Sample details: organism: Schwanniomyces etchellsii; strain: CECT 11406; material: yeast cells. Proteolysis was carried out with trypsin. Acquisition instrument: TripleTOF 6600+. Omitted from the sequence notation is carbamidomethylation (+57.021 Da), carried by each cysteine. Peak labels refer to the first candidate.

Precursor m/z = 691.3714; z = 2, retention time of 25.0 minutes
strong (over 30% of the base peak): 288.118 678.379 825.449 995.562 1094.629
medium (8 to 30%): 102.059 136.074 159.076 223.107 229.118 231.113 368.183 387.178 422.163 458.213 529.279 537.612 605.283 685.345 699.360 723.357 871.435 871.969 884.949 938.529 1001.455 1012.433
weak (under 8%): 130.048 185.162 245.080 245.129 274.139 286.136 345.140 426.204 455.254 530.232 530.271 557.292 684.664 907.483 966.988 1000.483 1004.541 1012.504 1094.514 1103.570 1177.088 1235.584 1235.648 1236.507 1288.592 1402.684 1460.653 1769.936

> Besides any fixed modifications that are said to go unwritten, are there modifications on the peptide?
No.

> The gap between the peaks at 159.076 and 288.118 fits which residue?
The distance between the peaks is 129.042, which fits the residue mass of glutamate (E), 129.043.

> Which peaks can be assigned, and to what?
y9 at 995.562 | y7 at 825.449 | y6 at 678.379 | y10 at 1094.629 | b3 at 288.118 | b2 at 159.076 | imm(Y) at 136.074 | y8 at 938.529 | internal EV at 229.118 | b6 at 557.292 | internal FP at 245.129 | b5-H2O at 426.204 | b12 at 1235.648

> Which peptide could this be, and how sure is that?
{"TGEVGLFPATYVK": 0.99}

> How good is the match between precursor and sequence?
Calculated m/z 691.3717 implies an error of -0.5 ppm.

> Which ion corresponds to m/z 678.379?
m/z 678.379: y6, the last 6 residues (PATYVK), charge 1+.

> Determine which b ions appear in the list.
b2, b3, b6 and b12.